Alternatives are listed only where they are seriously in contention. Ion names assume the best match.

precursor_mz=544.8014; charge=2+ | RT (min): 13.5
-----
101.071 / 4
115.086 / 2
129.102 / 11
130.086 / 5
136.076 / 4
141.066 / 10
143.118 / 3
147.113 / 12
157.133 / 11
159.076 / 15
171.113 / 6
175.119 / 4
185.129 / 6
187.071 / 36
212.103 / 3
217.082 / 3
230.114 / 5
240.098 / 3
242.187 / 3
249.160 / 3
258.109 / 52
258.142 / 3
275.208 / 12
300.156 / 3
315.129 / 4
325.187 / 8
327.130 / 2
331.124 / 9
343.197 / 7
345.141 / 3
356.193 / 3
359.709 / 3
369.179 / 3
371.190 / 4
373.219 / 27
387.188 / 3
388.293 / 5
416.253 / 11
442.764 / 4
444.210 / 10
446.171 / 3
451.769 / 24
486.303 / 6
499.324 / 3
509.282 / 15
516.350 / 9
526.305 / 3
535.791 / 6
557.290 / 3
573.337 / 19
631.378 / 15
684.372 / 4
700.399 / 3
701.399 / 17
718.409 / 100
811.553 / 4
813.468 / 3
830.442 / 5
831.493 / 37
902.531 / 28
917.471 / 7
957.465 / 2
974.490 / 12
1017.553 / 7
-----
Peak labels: 147.113 = y1; 275.208 = y2; 388.293 = y3; 516.350 = y4; 631.378 = y5; 718.409 = y6; 359.709 = y6(2+); 831.493 = y7; 416.253 = y7(2+); 902.531 = y8; 451.769 = y8(2+); 1017.553 = y9; 509.282 = y9(2+); 187.071 = b2; 258.109 = b3; 371.190 = b4; 129.102 = y1-H2O; 130.086 = y1-NH3; 499.324 = y4-NH3; 700.399 = y6-H2O; 442.764 = y8-H2O(2+); 240.098 = b3-H2O; 159.076 = a2; 230.114 = a3; 343.197 = a4; 535.791 = p-H2O(2+); 157.133 = internal-AL-CO; 185.129 = internal-AL; 242.187 = internal-LK; 300.156 = internal-DAL; 331.124 = internal-SDQ; 387.188 = internal-DALS; 444.210 = internal-LSDQ; 101.071 = Imm-Q
Best hit: ADALSDQLKK (0.99)
Modified residues: none; Theoretical neutral mass: 1087.5873 Da; Error: +0.8 ppm; Bonds covered: 9 of 9; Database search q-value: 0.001; Protein: Thioredoxin domain (Amuc_0147, B2ULU7); Residues: 204-213; Cleavage: one end was not made by the enzyme; Order not shown by the fragments: none

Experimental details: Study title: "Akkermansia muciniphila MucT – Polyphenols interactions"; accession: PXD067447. Taxonomy: Akkermansia muciniphila ATCC BAA-835. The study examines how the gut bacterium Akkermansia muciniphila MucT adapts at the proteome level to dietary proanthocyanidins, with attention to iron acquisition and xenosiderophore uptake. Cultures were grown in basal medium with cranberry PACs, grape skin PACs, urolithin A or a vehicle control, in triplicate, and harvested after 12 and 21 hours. The digest was prepared with trypsin. The measurements used Orbitrap Exploris 480 as the mass spectrometer and HCD for fragmentation.